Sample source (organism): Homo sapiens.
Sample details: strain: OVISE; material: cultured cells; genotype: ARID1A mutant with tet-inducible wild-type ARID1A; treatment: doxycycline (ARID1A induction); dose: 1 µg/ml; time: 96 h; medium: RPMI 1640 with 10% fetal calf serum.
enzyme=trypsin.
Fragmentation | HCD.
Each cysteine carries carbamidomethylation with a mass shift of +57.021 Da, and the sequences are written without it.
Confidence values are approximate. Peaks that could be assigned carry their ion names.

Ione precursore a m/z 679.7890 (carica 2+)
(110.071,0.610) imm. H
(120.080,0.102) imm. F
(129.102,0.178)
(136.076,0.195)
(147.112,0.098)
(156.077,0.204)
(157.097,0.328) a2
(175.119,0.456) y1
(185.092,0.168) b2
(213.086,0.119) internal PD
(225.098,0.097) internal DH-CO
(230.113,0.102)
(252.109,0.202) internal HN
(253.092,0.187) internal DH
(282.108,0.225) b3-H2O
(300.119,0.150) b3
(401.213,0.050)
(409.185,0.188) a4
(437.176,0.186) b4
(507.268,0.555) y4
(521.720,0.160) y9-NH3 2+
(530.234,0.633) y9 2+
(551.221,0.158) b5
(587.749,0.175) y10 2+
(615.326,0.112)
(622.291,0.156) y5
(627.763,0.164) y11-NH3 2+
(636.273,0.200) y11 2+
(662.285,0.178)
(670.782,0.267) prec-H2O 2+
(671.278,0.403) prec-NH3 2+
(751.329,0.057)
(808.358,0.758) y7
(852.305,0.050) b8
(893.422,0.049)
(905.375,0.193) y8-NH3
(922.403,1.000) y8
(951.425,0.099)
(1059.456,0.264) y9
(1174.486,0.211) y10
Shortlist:
1. SPDHNGEDNFAR (almost certain)
PTMs: none
Theoretical neutral mass: 1357.5647 Da
Backbone bonds with an ion: 8 of 11
Species: Homo sapiens